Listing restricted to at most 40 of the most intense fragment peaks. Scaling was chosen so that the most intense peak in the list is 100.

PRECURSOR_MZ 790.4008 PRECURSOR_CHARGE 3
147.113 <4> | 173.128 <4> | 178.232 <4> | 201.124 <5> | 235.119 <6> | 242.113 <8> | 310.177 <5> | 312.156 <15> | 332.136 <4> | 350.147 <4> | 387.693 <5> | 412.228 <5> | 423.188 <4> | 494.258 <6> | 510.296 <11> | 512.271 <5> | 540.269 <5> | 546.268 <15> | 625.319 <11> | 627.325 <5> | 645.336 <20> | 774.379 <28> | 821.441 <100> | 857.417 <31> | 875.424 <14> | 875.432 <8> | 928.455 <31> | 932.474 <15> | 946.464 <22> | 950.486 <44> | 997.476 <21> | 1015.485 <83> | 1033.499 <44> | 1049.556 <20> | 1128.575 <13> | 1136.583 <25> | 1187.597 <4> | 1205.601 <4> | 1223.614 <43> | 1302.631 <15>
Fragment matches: y(1)+ at 147.113, y(2)+ at 310.177, y(4)+ at 510.296, y(5)+ at 625.319, y(7)+ at 821.441, y(8)+ at 950.486, y(9)+ at 1049.556, y(10)+ at 1136.583, y(11)+ at 1223.614, b(2)+ at 235.119, b(3)+ at 350.147, b(5)+ at 546.268, b(6)+ at 645.336, b(7)+ at 774.379, b(7)++ at 387.693, b(8)+ at 875.424, b(9)+ at 946.464, b(10)+ at 1033.499, y(8)-H2O+ at 932.474, y(11)-H2O+ at 1205.601, b(3)-H2O+ at 332.136, b(6)-H2O+ at 627.325, b(8)-H2O+ at 857.417, b(9)-H2O+ at 928.455, b(10)-H2O+ at 1015.485, b(11)-H2O+ at 1128.575, b(13)-H2O+ at 1302.631, SL-CO internal at 173.128, SL internal at 201.124, DPV internal at 312.156, PVDVT internal at 512.271
Peptide: HPDPVVETASLSSVEPVDVTYK, 99%
Mods: none | Chemical formula: C105H165N25O37 | Calculated mass: 2368.1798 Da | Explained intensity: 91% | Bond coverage: 17 of 21 | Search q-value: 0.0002

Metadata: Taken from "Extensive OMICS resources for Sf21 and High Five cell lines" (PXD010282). Organisms in this study: Spodoptera frugiperda and Trichoplusia ni. Cleavage enzyme: trypsin. Fragments with a clear isotope pattern were recalculated as singly charged ions.